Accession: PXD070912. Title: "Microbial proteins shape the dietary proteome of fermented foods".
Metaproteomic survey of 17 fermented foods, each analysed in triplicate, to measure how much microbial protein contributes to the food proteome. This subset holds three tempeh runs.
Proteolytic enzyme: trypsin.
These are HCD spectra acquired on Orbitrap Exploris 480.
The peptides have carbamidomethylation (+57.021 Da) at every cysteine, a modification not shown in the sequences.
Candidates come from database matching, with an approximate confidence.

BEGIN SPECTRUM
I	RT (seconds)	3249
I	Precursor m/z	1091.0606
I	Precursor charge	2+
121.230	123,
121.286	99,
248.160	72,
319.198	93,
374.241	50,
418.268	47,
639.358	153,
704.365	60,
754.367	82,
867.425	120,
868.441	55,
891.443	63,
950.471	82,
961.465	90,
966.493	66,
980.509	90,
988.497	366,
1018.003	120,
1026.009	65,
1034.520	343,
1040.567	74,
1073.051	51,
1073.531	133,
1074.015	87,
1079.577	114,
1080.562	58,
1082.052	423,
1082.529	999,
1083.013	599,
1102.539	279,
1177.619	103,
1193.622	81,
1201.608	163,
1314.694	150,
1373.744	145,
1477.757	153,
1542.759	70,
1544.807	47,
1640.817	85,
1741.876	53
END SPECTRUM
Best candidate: IPAGTTYYLVNPHDHQNLK (high)
Formula: C99H149N27O29; Error: +2.4 ppm; Share of listed intensity explained: 52%; Bonds covered: 14 of 18; Order not shown by the fragments: P2-A3, G4-T5, H13-D14, H15-Q16
Peak labels: y3 (374.241); y5 (639.358); y7 (891.443); y8 (988.497); y9 (1102.539); y10 (1201.608); y11 (1314.694); y12 (1477.757); y13 (1640.817); y14 (1741.876); y16^2 (950.471); y18^2 (1034.520); b7 (704.365); b8 (867.425); b9 (980.509); b10 (1079.577); b11 (1193.622); b14 (1542.759); b17^2 (961.465); b18^2 (1018.003); y18-NH3^2 (1026.009); prec-H2O^2 (1082.052)
Likely co-fragmented peptide: QTDEYGNPVHATSVTYVATK, 2+, precursor 1091.02. Ions: y2 (248.160); y3 (319.198); y4 (418.268); y10 (1040.567); y11 (1177.619); y13 (1373.744); y15 (1544.807)